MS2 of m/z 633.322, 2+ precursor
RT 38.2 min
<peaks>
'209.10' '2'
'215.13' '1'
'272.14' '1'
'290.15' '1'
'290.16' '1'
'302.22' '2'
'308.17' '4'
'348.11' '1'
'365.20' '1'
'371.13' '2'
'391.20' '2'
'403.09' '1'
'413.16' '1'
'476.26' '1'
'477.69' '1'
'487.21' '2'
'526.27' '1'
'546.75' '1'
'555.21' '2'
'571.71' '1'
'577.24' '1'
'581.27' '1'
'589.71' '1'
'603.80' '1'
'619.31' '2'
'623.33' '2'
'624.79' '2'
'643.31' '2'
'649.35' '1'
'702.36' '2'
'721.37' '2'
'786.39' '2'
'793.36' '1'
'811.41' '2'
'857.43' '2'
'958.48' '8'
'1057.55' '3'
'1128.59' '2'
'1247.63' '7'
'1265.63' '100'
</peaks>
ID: HAVTAYFIMGR [99%]
PTMs: none
Formula: C58H88N16O14S
Calculated monoisotopic mass: 1264.6387 Da
Matched intensity: 73%
Backbone bonds with an ion: 7 of 10
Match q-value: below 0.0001
Precursor neutral mass: 1264.629 Da
Order taken from the database: I8-R11
Peak assignments:
ion	m/z
y4	476.26
y5	623.33
y6	786.39
y7	857.43
y8	958.48
y9	1057.55
y10	1128.59
b2	209.10
b3	308.17
b6	643.31
b3-H2O	290.16
b4-H2O	391.20
p	1265.63

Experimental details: Protease for the digest: trypsin.